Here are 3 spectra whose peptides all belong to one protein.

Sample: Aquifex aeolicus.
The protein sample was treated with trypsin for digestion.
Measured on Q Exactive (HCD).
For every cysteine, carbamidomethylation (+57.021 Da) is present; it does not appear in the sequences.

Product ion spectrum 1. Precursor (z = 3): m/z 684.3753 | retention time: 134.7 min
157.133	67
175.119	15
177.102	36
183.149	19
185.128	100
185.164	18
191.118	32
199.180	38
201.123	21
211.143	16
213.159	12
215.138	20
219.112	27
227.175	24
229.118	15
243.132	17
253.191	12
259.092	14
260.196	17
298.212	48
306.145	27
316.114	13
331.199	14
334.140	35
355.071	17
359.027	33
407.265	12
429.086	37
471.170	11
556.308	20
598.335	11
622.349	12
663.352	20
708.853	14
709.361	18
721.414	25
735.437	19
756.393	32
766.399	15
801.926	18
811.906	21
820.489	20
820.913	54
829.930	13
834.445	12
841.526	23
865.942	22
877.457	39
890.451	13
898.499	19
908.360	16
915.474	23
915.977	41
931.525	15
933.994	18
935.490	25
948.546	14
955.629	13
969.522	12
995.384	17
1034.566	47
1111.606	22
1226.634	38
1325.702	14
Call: LALLEADVDYQVAKDFIK (prob. 99%)
Interpreted peaks: 260.196 y2; 407.265 y3; 721.414 y6; 820.489 y7; 948.546 y8; 1111.606 y9; 556.308 y9 2+; 1226.634 y10; 1325.702 y11; 663.352 y11 2+; 756.393 y13 2+; 820.913 y14 2+; 877.457 y15 2+; 933.994 y16 2+; 969.522 y17 2+; 185.128 b2; 298.212 b3; 931.525 y8-NH3; 811.906 y14-H2O 2+; 157.133 a2; 316.114 int EAD

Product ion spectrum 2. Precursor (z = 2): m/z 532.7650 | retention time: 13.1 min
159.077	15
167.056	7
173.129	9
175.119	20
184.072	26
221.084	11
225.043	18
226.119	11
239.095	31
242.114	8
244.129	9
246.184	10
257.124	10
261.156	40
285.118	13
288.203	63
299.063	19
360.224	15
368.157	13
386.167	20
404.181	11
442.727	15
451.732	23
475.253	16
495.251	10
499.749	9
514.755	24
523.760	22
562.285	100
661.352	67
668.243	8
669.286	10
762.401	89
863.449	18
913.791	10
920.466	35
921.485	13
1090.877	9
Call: GSGTTVSDVNK (prob. 99%)
Interpreted peaks: 261.156 y2; 360.224 y3; 475.253 y4; 562.285 y5; 661.352 y6; 762.401 y7; 863.449 y8; 920.466 y9; 404.181 b5; 244.129 y2-NH3; 451.732 y9-H2O 2+; 495.251 y10-H2O 2+; 184.072 b3-H2O; 285.118 b4-H2O; 386.167 b5-H2O; 523.760 precursor-H2O 2+; 159.077 int GT

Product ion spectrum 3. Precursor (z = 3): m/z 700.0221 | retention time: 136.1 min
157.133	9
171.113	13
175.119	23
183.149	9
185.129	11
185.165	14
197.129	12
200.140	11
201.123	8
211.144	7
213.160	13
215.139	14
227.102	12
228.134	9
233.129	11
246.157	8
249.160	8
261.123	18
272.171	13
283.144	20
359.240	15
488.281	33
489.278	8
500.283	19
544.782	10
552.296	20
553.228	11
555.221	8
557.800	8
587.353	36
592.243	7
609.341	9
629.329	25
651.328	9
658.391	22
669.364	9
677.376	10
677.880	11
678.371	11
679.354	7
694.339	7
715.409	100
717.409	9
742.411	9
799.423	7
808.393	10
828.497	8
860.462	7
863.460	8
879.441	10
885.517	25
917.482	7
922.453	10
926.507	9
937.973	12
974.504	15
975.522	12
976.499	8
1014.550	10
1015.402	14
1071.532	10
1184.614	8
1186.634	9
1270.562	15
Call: VGVPYYEFEEGLGAVEIAR (prob. 99%)
Interpreted peaks: 175.119 y1; 246.157 y2; 359.240 y3; 488.281 y4; 587.353 y5; 658.391 y6; 715.409 y7; 828.497 y8; 885.517 y9; 1014.550 y10; 679.354 b6; 808.393 b7; 1270.562 b11; 694.339 precursor-NH3 3+; 228.134 int GLG; 553.228 int PYYE

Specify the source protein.
Signal recognition particle protein (ffh, O67615).

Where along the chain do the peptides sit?
LALLEADVDYQVAKDFIK (36-53), VGVPYYEFEEGLGAVEIAR (149-167), GSGTTVSDVNK (396-406).

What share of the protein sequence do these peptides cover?
The protein has 454 residues and they cover 48 of them (11%).